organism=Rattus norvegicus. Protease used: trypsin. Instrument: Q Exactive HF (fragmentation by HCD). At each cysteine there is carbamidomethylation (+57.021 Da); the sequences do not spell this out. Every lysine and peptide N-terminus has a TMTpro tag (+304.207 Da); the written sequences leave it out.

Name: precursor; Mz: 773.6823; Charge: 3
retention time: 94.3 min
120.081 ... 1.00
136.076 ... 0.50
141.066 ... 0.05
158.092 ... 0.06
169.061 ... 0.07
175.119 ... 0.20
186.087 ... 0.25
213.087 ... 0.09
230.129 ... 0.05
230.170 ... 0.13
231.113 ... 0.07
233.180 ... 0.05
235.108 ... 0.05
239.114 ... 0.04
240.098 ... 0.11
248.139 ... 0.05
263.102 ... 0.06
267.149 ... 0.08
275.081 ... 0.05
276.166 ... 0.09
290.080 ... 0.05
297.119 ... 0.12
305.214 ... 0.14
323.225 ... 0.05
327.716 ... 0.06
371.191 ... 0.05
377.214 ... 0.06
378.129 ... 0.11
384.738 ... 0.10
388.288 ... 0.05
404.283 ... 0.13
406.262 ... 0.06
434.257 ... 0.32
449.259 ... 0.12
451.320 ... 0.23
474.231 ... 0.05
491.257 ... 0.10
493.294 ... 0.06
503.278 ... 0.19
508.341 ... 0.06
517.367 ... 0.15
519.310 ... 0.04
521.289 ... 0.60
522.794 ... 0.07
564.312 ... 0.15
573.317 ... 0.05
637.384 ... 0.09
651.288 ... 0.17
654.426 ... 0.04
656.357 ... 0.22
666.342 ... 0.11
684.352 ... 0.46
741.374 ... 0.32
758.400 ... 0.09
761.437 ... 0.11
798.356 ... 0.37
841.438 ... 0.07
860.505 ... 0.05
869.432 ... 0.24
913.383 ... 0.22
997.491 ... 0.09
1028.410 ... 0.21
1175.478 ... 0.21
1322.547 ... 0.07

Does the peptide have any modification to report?
The answer is no.

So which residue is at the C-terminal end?
R (arginine).

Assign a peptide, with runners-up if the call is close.
1. ESYGQQFFDDFCNTTR (99%)

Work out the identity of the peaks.
| m/z | ion |
|---|---|
| 120.081 | F immonium |
| 136.076 | Y immonium |
| 158.092 | y1-NH3 |
| 175.119 | y1 |
| 186.087 | internal-GQ |
| 235.108 | internal-FD-CO |
| 263.102 | internal-FD |
| 275.081 | internal-CN |
| 276.166 | y2 |
| 305.214 | intact tag |
| 377.214 | y3 |
| 378.129 | internal-FDD |
| 406.262 | a1 |
| 434.257 | b1 |
| 474.231 | y4-NH3 |
| 491.257 | y4 |
| 493.294 | a2 |
| 503.278 | b2-H2O |
| 521.289 | b2 |
| 651.288 | y5 |
| 656.357 | a3 |
| 666.342 | b3-H2O |
| 684.352 | b3 |
| 741.374 | b4 |
| 798.356 | y6 |
| 841.438 | a5 |
| 869.432 | b5 |
| 913.383 | y7 |
| 997.491 | b6 |
| 1028.410 | y8 |
| 1175.478 | y9 |
| 1322.547 | y10 |

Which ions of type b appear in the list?
b1, b2, b3, b4, b5 and b6.

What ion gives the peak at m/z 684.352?
The annotation at m/z 684.352 is b3, which stands for the first 3 residues (ESY), charge 1+.

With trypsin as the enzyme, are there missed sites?
None.